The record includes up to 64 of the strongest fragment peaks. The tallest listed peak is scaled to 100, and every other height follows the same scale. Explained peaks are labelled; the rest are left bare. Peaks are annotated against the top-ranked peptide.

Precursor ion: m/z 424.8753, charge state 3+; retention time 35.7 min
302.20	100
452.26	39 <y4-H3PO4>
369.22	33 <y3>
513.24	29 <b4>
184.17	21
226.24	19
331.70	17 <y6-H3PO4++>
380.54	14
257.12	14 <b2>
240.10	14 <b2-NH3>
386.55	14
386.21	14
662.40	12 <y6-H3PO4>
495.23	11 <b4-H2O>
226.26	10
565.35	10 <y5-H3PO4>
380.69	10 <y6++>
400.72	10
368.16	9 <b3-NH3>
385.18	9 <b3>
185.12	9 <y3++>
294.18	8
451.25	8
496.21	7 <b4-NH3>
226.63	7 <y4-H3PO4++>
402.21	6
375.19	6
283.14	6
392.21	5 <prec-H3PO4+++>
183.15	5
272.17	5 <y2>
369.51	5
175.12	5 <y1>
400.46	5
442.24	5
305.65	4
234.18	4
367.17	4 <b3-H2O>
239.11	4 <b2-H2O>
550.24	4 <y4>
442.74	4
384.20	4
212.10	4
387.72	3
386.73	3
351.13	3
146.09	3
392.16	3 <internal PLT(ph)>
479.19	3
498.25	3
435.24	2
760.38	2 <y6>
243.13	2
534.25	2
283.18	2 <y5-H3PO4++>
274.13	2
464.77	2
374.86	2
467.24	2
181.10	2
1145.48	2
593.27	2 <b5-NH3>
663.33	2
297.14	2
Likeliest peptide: QQQQPLT(ph)PPR [almost certain, 99%]
Modified residues: phosphorylation on T7; Molecular formula: C51H86N17O19P; Theoretical neutral mass: 1271.6024 Da; Precursor error: +1.3 ppm; Bonds covered: 7 of 9; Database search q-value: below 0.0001; Precursor neutral mass: 1271.604 Da; Residues whose order the peaks leave open: P5-L6

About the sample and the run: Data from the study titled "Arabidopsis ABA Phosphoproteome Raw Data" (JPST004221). Sample source (organism): Arabidopsis thaliana. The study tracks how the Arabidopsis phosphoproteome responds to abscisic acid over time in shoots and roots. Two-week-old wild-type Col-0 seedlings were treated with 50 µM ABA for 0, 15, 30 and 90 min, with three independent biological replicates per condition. Recorded for this sample: strain: Col-0; genotype: wild type; material: root; treatment: abscisic acid (ABA); dose: 50 µM; time: 0 min; extract: phosphopeptide enrichment (HAMMOC). enzyme=trypsin. Which instrument and fragmentation? Q Exactive and HCD.